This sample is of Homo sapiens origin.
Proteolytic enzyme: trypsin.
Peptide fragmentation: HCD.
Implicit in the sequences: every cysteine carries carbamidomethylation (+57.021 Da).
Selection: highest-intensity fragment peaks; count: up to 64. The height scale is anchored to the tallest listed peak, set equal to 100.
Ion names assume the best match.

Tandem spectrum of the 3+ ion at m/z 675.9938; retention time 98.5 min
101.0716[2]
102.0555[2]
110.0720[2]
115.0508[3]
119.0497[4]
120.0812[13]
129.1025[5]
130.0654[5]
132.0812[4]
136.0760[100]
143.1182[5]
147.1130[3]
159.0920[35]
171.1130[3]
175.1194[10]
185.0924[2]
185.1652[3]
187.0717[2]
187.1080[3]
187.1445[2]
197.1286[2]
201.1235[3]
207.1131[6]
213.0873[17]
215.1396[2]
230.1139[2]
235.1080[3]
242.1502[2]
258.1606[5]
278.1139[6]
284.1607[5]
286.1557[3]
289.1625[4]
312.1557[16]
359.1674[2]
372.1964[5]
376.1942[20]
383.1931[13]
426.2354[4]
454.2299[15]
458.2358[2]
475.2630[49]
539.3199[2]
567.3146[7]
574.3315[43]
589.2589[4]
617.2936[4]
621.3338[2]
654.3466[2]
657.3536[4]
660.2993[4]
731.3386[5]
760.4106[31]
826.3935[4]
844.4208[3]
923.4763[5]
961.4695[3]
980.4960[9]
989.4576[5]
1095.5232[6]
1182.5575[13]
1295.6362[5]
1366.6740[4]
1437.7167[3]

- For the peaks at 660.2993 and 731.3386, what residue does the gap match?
  A difference of 71.0393 is observed; it matches alanine (A), residue mass 71.0371.

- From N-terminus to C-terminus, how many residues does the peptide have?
  18 residues in total.

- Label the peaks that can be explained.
  175.1194 → y(1)
289.1625 → y(2)
376.1942 → y(3)
475.2630 → y(4)
574.3315 → y(5)
760.4106 → y(6)
923.4763 → y(7)
980.4960 → y(8)
1095.5232 → y(9)
1182.5575 → y(10)
1295.6362 → y(11)
1366.6740 → y(12)
1437.7167 → y(13)
115.0508 → b(1)
278.1139 → b(2)
589.2589 → b(5)
660.2993 → b(6)
731.3386 → b(7)
844.4208 → b(8)
359.1674 → y(3)-NH3
458.2358 → y(4)-NH3
372.1964 → y(6)-NH3^2
143.1182 → internal VA-CO
171.1130 → internal VA
185.0924 → internal PD-CO
187.1080 → internal VS
201.1235 → internal LS
213.0873 → internal PD
242.1502 → internal VAA
258.1606 → internal WV-CO
286.1557 → internal WV
312.1557 → internal PDV
383.1931 → internal PDVA
454.2299 → internal PDVAA
567.3146 → internal PDVAAL
136.0760 → Imm-Y
159.0920 → Imm-W

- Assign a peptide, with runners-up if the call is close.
  1. [Carbamyl]-AYPDVAALSDGYWVVSNR (99%)

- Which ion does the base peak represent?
  The m/z 136.0760 peak is Imm-Y, meaning the immonium ion of tyrosine.